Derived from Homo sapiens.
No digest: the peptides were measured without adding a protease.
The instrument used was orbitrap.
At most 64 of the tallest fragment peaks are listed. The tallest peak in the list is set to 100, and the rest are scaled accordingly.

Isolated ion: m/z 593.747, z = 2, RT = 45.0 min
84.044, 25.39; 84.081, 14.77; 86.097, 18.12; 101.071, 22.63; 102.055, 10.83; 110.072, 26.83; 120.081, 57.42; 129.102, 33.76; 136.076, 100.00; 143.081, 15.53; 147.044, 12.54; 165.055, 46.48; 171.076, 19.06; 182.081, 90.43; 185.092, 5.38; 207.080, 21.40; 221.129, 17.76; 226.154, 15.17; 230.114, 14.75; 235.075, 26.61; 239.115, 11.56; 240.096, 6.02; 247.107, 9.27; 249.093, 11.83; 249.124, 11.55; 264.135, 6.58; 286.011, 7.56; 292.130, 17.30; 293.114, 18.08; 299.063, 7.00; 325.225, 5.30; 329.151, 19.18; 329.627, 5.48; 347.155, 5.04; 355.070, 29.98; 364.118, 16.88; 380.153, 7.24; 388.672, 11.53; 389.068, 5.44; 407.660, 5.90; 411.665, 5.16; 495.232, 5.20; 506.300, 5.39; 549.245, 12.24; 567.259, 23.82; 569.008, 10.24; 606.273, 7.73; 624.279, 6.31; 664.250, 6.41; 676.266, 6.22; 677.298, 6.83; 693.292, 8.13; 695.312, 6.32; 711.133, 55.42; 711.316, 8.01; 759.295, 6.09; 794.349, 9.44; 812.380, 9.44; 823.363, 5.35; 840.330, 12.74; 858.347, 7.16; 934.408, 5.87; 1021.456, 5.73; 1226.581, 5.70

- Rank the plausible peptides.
  M(+15.99)SEQQHTFY
Confidence in the match: near certain, 99%

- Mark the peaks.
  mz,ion
136.076,Y immonium
182.081,y1
120.081,F immonium
110.072,H immonium
235.075,b2
84.044,E-H2O immonium
567.259,y4
101.071,Q immonium
207.080,a2
329.151,y2
171.076,b2-CH4SO
221.129,internal TF-CO
364.118,b3
840.330,b7-H2O
549.245,y4-H2O
239.115,internal HT
249.124,internal TF
102.055,E immonium
794.349,b7-CH4SO
693.292,b6-CH4SO
858.347,b7
677.298,y5-H2O
695.312,y5
934.408,y7-H2O
1021.456,y8-H2O
823.363,y6
495.232,internal QQHT

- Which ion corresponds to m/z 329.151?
  Peak m/z 329.151 -> y2: the last 2 residues (FY), charge 1+.

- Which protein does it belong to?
  Huntingtin (HTT, P42858), residues 1764 to 1772.

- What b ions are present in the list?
  b2, b3 and b7.